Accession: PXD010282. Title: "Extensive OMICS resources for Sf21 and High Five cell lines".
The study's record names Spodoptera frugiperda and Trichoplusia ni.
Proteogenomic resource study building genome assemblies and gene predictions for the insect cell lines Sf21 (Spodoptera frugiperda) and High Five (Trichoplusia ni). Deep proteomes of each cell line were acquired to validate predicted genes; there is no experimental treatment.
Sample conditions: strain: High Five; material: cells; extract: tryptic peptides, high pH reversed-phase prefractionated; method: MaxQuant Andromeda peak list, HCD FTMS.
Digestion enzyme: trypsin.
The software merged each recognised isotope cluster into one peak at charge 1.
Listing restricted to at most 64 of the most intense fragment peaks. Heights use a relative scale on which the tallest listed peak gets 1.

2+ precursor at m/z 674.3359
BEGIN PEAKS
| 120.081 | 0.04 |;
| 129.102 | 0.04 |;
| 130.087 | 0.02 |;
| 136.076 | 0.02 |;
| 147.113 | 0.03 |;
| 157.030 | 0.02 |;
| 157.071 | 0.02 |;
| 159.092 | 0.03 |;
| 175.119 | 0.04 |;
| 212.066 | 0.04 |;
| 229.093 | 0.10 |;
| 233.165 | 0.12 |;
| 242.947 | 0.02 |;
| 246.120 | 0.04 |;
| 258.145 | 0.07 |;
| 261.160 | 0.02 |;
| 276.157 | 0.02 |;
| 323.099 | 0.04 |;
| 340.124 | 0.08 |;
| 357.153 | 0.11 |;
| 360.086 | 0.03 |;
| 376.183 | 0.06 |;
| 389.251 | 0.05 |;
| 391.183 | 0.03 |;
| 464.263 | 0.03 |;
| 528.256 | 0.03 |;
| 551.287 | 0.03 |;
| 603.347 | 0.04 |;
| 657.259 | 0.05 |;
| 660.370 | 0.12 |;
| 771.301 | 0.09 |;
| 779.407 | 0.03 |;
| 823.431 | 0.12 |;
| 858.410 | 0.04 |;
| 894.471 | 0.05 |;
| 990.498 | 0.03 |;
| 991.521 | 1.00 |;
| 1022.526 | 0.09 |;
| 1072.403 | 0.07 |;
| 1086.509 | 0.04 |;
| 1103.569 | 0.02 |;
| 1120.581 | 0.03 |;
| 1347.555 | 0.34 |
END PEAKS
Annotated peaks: y1 +R at 175.119, y3 +TL at 389.251, y5 +VD at 603.347, y6 +G at 660.370, y7 +Y at 823.431, y8 +A at 894.471, y9 +P at 991.521, b2 +NN at 229.093, b3 +Q at 357.153, y10-H2O++ at 551.287, b2-NH3 at 212.066, b3-NH3 at 340.124, imm Y at 136.076
Best candidate: NNQPAYGVDTLR, high
Elemental formula: C57H90N18O20
Calculated monoisotopic mass: 1346.6579 Da
Mass error: -0.5 ppm
Matched intensity: 54%
Bonds covered: 8 of 11
Protein: isoleucine--tRNA ligase (LOC113494367, A0A7E5VJG9)
Location: 660-671
Organism: Trichoplusia ni
Neutral mass: 1346.657 Da
Order not shown by the fragments: V8-D9, T10-L11